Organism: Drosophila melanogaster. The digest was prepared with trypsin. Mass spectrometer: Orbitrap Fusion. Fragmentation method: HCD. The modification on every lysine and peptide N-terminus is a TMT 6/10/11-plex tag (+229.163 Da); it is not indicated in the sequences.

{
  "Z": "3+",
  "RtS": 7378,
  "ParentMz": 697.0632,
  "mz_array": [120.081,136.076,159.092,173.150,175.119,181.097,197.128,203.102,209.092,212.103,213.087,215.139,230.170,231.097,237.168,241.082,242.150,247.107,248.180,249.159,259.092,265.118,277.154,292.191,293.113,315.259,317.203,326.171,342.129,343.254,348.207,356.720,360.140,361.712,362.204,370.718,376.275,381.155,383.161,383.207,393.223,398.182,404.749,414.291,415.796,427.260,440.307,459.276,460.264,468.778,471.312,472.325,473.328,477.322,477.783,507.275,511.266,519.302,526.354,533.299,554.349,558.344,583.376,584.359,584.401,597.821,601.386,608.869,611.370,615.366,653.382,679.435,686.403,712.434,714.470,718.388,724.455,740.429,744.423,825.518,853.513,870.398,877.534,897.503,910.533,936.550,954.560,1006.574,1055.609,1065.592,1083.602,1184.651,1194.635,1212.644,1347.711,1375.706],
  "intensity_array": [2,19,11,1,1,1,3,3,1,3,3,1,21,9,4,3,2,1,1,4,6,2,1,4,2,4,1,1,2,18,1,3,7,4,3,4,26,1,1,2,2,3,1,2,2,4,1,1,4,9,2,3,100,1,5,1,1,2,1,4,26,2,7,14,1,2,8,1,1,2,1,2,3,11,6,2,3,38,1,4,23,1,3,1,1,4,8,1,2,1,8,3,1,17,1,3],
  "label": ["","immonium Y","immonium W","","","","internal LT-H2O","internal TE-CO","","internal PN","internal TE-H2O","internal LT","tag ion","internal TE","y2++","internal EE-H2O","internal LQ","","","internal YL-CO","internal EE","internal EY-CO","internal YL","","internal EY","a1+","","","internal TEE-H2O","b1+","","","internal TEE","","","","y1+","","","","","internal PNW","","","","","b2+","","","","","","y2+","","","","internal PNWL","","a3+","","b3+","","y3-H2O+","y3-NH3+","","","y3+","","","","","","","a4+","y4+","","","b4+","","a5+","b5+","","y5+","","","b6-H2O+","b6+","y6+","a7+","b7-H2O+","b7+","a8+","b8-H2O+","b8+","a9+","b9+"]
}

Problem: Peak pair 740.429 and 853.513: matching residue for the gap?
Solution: A residue mass of 113.084, that of leucine or isoleucine (L/I), matches the observed gap of 113.084.

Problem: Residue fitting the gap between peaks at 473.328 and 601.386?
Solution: The gap amounts to 128.058; the matching residue is glutamine (Q) at residue mass 128.059.

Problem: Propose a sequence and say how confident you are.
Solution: LPNWLTEEYLQPK
Confidence: secure, 99%
Next best: none

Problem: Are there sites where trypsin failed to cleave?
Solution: No, none.

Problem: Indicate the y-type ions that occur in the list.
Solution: y1, y2, y3, y4, y5 and y6.

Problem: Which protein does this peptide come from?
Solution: AT20832p (CG16898, Q8T8W7), residues 2 to 14 (other genes whose proteins hold it: 1).

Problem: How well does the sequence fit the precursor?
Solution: The error is +0.8 ppm, given a calculated m/z of 697.0627.